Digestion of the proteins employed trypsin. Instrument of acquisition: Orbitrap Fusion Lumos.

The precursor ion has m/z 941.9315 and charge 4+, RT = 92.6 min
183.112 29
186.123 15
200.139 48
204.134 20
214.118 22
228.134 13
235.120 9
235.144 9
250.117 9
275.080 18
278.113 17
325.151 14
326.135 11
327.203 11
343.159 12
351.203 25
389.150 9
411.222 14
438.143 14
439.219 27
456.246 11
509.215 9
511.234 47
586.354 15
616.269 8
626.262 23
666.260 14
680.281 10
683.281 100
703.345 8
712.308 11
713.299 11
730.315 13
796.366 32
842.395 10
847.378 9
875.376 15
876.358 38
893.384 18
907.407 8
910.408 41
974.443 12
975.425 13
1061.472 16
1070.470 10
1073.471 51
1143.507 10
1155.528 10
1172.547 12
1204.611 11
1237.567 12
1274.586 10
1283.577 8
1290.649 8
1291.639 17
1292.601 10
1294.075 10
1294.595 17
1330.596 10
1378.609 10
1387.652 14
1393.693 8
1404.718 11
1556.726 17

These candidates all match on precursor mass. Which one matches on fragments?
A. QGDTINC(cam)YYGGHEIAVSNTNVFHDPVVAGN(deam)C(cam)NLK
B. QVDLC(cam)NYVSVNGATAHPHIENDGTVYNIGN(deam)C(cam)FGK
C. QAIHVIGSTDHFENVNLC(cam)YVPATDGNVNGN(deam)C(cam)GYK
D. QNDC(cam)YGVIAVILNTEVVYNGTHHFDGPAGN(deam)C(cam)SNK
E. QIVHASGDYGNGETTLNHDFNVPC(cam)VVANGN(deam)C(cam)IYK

The answer is B, QVDLC(cam)NYVSVNGATAHPHIENDGTVYNIGN(deam)C(cam)FGK.

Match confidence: 0.99
Matched peaks: 186.123 is y2-18, 200.139 is a2, 204.134 is y2, 214.118 is int(VN), 228.134 is b2, 235.120 is int(HP), 250.117 is int(NY-28), 275.080 is int(C(cam)N), 278.113 is int(NY), 325.151 is b3-18, 326.135 is b3-17, 343.159 is b3, 351.203 is y3, 389.150 is int(DLC(cam)), 438.143 is int(C(cam)NY), 439.219 is b4-17, 456.246 is b4, 511.234 is y4, 616.269 is b5, 626.262 is y5, 666.260 is y6-17, 683.281 is y6, 712.308 is b6-18, 713.299 is b6-17, 730.315 is b6, 796.366 is y7, 875.376 is b7-18, 876.358 is b7-17, 893.384 is b7, 910.408 is y8, 974.443 is b8-18, 975.425 is b8-17, 1061.472 is b9-18, 1073.471 is y9, 1155.528 is y10-17, 1172.547 is y10, 1237.567 is b23-18^2+, 1274.586 is b11-18, 1292.601 is b11, 1294.075 is y24^2+, 1330.596 is y12, 1378.609 is y26-17^2+